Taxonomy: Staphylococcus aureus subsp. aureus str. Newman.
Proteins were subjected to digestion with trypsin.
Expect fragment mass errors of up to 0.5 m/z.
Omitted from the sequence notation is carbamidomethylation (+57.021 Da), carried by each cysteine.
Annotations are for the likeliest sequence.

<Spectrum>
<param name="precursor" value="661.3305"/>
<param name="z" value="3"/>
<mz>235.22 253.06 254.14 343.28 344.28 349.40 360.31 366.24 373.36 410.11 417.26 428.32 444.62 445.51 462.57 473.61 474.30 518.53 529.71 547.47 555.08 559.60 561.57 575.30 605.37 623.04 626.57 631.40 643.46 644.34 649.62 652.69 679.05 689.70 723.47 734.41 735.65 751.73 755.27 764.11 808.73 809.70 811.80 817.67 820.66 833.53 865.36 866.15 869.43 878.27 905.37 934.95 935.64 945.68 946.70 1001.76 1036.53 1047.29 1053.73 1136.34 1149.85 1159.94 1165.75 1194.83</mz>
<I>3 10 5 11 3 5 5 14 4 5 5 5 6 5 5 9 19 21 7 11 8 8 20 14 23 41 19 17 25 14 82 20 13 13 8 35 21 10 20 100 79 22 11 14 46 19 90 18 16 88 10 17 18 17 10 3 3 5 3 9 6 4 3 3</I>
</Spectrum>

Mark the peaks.
360.31 -> y3 +GQR; 474.30 -> y4 +N; 605.37 -> y5 +M; 734.41 -> y6 +E; 833.53 -> y7 +V; 417.26 -> y7^2+; 679.05 -> y12^2+; 764.11 -> y14^2+ +GL; 820.66 -> y15^2+ +L; 547.47 -> y15^3+; 878.27 -> y16^2+ +D; 934.95 -> y17^2+ +N; 343.28 -> b3 +LND; 626.57 -> b6 +LGL; 1036.53 -> b10; 1149.85 -> b11 +I; 575.30 -> b11^2+; 689.70 -> b13^2+ +VE; 428.32 -> a4; 755.27 -> b14^2+ or y14-H2O^2+

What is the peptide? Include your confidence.
#1 LNDLGLTGHDIVEMNGQR: confident